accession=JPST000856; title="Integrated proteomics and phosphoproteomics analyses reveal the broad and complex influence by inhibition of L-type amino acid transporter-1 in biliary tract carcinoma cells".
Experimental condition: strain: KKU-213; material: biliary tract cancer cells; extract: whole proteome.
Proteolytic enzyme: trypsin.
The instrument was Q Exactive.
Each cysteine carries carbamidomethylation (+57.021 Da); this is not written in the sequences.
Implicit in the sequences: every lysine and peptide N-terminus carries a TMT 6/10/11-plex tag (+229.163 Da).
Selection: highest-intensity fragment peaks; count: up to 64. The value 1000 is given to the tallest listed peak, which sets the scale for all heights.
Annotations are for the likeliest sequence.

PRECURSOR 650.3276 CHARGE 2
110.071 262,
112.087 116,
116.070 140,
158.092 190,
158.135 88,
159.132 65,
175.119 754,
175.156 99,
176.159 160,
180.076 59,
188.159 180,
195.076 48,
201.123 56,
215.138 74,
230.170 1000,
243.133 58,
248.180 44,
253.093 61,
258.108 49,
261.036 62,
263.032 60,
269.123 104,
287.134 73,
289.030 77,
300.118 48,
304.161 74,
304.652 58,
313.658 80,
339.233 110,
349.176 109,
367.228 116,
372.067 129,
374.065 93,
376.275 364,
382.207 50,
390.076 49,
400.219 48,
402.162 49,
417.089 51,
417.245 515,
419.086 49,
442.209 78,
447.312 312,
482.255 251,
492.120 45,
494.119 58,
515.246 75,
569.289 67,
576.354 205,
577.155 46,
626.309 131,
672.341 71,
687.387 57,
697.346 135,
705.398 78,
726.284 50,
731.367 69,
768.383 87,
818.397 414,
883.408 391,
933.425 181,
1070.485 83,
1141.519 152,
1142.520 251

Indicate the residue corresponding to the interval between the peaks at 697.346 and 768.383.
Observed 71.037, residue mass 71.037, matched to alanine (A).

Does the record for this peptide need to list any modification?
No reportable modification.

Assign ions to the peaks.
230.170 (cleaved tag); 175.119 (y1); 417.245 (y3); 818.397 (y8); 883.408 (b7); 110.071 (immonium H); 482.255 (b2); 158.092 (y1-NH3); 933.425 (y9); 697.346 (b5); 626.309 (b4); 112.087 (immonium R-NH3); 367.228 (b1); 339.233 (a1); 349.176 (b5++); 768.383 (b6); 442.209 (b7++); 515.246 (y4-NH3); 215.138 (LE-CO internal); 304.161 (y2); 287.134 (y2-NH3); 731.367 (y7); 569.289 (b3); 243.133 (LE internal); 258.108 (AAD internal); 400.219 (y3-NH3)

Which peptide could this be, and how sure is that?
1. HDSGAADLER, probability 0.99

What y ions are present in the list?
y1, y2, y3, y7, y8 and y9.

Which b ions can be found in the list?
b1, b2, b3, b4, b5, b6 and b7.